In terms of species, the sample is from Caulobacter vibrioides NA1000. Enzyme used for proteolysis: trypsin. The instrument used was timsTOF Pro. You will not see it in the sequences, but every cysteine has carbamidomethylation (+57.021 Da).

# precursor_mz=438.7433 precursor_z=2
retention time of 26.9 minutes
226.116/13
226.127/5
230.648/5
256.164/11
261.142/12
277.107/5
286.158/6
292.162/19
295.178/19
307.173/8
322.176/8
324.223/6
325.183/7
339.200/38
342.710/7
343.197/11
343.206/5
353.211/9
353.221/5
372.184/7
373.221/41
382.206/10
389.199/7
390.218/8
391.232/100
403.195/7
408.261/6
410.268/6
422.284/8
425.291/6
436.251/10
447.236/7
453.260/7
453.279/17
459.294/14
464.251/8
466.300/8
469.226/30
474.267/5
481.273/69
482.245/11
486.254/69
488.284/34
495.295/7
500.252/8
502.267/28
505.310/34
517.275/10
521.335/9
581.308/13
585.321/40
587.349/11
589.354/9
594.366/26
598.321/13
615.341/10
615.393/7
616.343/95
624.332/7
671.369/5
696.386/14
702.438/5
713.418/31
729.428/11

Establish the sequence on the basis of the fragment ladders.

From precursor m/z 438.7433 and charge 2+, the neutral mass comes to 875.472 Da.

y ions read from the C-terminal end; the starting point is water plus a proton (19.018):
y2 261.142: +242.124 = a gap that could be E + L/I, or K + N
y3 389.199: +128.057 = Q
y4 486.254: +97.055 = P
y5 585.321: +99.067 = V
y6 713.418: +128.097 = K
From: last y ion; to: whole peptide (MH+); difference: 163.06 = Y

b-ion ladder, read starting at the N-terminus, from a single proton (1.007):
b2 292.162: +291.155 = a gap that could be K + Y
b3 391.232: +99.070 = V
b4 488.284: +97.052 = P
b5 616.343: +128.059 = Q
b6 729.428: +113.085 = L/I
MH+ less water exceeds the last b ion by 129.04, corresponding to E

Match: YKVPQLE, calculated mass 875.475 Da. The steps do not tell L from I, so the letters chosen there are not shown by the ladders.

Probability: 99%
Fragment ions:
ion	m/z
y_2	261.142
y_3	389.199
y_4	486.254
y_5	585.321
y_6	713.418
b_2	292.162
b_3	391.232
b_4	488.284
b_5	616.343
b_6	729.428
y_4-NH3	469.226
y_6-NH3	696.386
b_3-H2O	373.221
internal-PQ	226.116
internal-VPQ	325.183
internal-PQL	339.200
internal-KVPQ	453.279